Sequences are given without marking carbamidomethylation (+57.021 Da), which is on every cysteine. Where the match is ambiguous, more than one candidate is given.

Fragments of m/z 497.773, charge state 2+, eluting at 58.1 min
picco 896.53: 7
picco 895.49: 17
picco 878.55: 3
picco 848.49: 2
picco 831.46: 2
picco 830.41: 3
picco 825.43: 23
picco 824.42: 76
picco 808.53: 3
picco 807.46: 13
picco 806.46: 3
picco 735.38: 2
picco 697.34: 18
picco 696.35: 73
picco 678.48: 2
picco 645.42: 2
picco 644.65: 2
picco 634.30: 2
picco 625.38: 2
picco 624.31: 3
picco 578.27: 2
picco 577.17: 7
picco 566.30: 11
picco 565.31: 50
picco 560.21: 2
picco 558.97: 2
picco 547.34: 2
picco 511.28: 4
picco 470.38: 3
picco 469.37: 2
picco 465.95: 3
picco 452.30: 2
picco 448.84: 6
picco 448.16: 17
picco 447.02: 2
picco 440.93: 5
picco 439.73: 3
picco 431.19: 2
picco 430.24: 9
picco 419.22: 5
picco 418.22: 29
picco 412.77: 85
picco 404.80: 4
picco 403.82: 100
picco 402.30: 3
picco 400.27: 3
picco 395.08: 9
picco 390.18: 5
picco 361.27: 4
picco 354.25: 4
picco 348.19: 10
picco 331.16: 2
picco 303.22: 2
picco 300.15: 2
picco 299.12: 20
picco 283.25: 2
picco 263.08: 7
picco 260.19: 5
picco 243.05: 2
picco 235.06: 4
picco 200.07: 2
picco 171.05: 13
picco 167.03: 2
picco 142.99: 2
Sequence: VAQMFGTIK
Confidence: 99%
Formula: C45H75N11O12S | Share of listed intensity explained: 85% | Backbone bonds with an ion: 8 of 8 | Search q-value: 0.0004
Annotation: b(2) (171.05), y(2) (260.19), b(3) (299.12), y(3) (361.27), y(4)-H2O (400.27), y(7)-H2O++ (403.82), y(7)++ (412.77), y(4) (418.22), y(4) isotope (419.22), b(4) (430.24), b(4) isotope (431.19), y(8)++ (448.16), y(5)-H2O (547.34), b(5)-NH3 (560.21), y(5) (565.31), y(5) isotope (566.30), b(5) (577.17), b(5) isotope (578.27), b(6) (634.30), y(6) (696.35), y(6) isotope (697.34), b(7) (735.38), y(7)-H2O (806.46), y(7)-NH3 (807.46), y(7)-NH3 isotope (808.53), y(7) (824.42), y(7) isotope (825.43), b(8)-H2O (830.41), b(8) (848.49), y(8) (895.49), y(8) isotope (896.53)

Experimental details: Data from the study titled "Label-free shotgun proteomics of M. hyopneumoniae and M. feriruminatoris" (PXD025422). Organisms in this study: Mesomycoplasma hyopneumoniae 232 and Mycoplasma feriruminatoris. Recorded for this sample: strain: 232; material: cells; medium: Hayflick medium without glucose with 0.5% sodium pyruvate; time: 48 h growth. The proteins underwent trypsin digestion. The spectra come from LTQ Orbitrap Velos, and fragmentation was by CID. The fragment scans are low resolution (about ±0.5 m/z).